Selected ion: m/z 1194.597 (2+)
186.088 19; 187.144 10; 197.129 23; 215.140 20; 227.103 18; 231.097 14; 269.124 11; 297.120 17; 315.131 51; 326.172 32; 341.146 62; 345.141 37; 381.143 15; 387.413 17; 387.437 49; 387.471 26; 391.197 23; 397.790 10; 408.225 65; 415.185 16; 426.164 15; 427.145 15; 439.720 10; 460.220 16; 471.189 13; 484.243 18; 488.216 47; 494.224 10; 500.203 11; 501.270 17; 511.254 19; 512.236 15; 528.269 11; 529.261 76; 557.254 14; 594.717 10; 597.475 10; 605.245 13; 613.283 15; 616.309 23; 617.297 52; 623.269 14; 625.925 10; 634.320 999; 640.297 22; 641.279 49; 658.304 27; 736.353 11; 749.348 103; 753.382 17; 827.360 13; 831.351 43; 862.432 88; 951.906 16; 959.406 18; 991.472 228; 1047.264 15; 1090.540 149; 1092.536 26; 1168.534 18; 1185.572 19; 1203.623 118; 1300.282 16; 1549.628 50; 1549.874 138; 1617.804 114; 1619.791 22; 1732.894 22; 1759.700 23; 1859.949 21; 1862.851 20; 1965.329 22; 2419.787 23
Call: LTENAELGDELLVELDPENFK, probability 0.99
Monoisotopic mass: 2387.1744 Da
Backbone bonds with an ion: 11 of 20
Observed mass: 2387.179 Da
Stretches of unproven order: L1-T2, E3-A5, G8-L11, P17-E18, N19-K21
Annotated peaks:
634.320  y5
991.472  y8
1090.540  y9
1203.623  y10
1617.804  y14
749.348  y6
862.432  y7
529.261  b5
408.225  y3
341.146  internal-PEN
617.297  y5-17
315.131  internal-ENA
641.279  b6-17
488.216  internal-PENF
345.141  internal-TEN
326.172  b3-18
658.304  b6
197.129  b2-18
391.197  y3-17
616.309  y5-18
640.297  b6-18
1859.949  y16
215.140  b2
511.254  b5-18
186.088  internal-NA
1185.572  b11
1168.534  b11-17
227.103  internal-PE
501.270  a5
297.120  internal-ENA-18
753.382  b7-18
415.185  internal-ELGD
512.236  b5-17
231.097  internal-TE
187.144  a2

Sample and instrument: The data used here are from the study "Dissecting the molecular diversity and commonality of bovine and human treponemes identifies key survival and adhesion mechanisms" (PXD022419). Peptides were generated by digestion with trypsin. The peptides were measured on Q Exactive.